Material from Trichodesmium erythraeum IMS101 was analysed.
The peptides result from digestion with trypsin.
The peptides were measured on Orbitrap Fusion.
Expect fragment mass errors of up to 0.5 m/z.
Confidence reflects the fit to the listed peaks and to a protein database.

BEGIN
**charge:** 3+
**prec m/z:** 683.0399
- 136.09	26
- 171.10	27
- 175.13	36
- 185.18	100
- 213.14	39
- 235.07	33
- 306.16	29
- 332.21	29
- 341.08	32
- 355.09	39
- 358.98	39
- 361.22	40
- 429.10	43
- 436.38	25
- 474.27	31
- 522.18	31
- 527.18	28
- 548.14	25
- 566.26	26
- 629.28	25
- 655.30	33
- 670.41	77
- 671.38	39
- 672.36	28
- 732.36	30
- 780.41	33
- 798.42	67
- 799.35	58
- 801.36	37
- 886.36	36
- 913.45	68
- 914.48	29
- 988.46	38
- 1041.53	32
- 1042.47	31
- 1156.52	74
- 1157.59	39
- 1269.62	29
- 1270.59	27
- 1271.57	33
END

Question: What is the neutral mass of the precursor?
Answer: The m/z less the proton mass (1.00728), all multiplied by 3, is 2046.098 Da.

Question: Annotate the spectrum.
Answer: y1 +R 175.13, y2 +W 361.22, y3 +I 474.27, y5 +PV 670.41, y6 +Q 798.42, y7 +D 913.45, y8 +K 1041.53, y9 +D 1156.52, y10 +I 1269.62, y13²⁺ +AFL 801.36, b2 +LV 213.14, y6-H2O 780.41, a2 185.18, y5+i 671.38, y7+i 914.48, y9+i 1157.59, y10+i 1270.59

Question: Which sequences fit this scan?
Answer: LVSM[Oxidation]AFLIDKDQPVIWR
Certainty: very high
Alternative assignments: none

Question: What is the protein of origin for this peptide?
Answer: Iron-sulfur cluster carrier protein (Tery_1165, Q116P8), residues 176 to 192.

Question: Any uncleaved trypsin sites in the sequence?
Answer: The sequence shows 1: after K10.